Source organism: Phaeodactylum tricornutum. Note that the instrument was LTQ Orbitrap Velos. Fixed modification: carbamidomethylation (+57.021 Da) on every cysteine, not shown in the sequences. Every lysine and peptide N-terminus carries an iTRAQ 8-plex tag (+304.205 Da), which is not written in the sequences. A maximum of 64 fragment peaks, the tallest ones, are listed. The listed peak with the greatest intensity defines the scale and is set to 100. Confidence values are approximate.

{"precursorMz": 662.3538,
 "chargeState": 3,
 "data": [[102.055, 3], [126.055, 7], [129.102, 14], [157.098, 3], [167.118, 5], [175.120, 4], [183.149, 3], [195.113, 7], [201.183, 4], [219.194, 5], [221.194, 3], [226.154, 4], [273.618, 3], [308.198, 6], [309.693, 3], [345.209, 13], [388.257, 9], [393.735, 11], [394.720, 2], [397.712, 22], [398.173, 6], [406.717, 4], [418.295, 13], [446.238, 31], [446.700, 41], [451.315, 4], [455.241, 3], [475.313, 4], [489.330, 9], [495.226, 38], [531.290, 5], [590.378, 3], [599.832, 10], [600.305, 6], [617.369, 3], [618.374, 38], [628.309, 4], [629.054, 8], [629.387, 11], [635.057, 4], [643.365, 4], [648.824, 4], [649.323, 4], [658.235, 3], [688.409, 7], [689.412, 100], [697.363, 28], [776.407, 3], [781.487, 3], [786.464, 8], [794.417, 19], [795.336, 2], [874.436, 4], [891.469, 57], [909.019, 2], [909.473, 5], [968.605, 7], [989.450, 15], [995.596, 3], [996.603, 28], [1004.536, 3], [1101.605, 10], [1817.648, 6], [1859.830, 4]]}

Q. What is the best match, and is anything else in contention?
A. LAEAPPLPPPS[Phospho]GGLER
How sure: firm
Other candidates: nothing close

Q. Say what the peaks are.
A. 689.412: b4 | 891.469: y9-H3PO4 | 446.700: y8++ | 495.226: y9++ | 618.374: b3 | 446.238: y9-H3PO4++ | 697.363: y7-H3PO4 | 996.603: b7 | 397.712: y8-H3PO4++ | 794.417: y8-H3PO4 | 989.450: y9 | 418.295: b1 | 599.832: y12-H3PO4++ | 1101.605: y11-H3PO4 | 489.330: b2 | 786.464: b5 | 968.605: a7 | 195.113: PP internal | 308.198: PPL internal | 398.173: y7++ | 600.305: y11++ | 531.290: y5 | 167.118: PP-CO internal | 175.120: y1 | 649.323: y12++ M+1 | 648.824: y12++ | 102.055: immonium E | 590.378: a3 | 1004.536: y10-H3PO4 | 795.336: y7

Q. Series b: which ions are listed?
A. b1, b2, b3, b4, b5 and b7.